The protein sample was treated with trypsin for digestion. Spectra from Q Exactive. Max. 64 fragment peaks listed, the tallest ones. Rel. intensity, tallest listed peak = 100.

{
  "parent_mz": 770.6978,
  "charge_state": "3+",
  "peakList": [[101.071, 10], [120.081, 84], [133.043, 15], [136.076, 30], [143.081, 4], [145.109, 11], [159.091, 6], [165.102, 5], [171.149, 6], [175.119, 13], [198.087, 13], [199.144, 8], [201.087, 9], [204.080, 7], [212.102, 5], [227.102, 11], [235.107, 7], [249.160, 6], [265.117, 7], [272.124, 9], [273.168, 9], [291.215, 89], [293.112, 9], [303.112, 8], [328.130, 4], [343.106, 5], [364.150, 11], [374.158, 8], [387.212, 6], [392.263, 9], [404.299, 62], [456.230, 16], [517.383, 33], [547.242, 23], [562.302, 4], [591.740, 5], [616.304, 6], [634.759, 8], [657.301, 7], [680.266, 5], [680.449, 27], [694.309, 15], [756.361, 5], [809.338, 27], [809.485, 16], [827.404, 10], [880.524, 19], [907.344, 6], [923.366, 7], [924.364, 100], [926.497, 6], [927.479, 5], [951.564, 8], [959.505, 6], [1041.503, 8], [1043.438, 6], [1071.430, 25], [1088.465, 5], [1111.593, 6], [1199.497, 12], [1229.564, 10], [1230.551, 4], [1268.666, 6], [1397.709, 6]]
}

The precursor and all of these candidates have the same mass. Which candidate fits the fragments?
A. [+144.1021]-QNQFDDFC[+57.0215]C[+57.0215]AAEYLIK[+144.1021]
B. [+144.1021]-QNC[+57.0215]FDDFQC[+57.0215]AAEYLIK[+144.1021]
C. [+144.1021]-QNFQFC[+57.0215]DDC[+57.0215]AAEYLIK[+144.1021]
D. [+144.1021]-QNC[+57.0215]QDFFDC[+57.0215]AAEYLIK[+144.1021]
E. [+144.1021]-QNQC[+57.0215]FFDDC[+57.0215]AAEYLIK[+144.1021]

B

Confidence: confident, 99%
Annotation: b_6 924.364, y_1 291.215, immonium F 120.081, y_2 404.299, y_3 517.383, immonium Y 136.076, b_5 809.338, y_4 680.449, b_7 1071.430, b_3 547.242, y_6 880.524, y_5 809.485, b_4 694.309, immonium C(cam) 133.043, b_8 1199.497, cleaved tag 145.109, internal AEY 364.150, immonium Q 101.071, internal EY 293.112, internal AE 201.087, internal AAE 272.124, b_1 273.168, internal C[+57.0215]AA 303.112, y_7 951.564, internal EY-CO 265.117, b_2 387.212, b_6-NH3 907.344, a_7 1043.438, y_8 1111.593, internal AA 143.081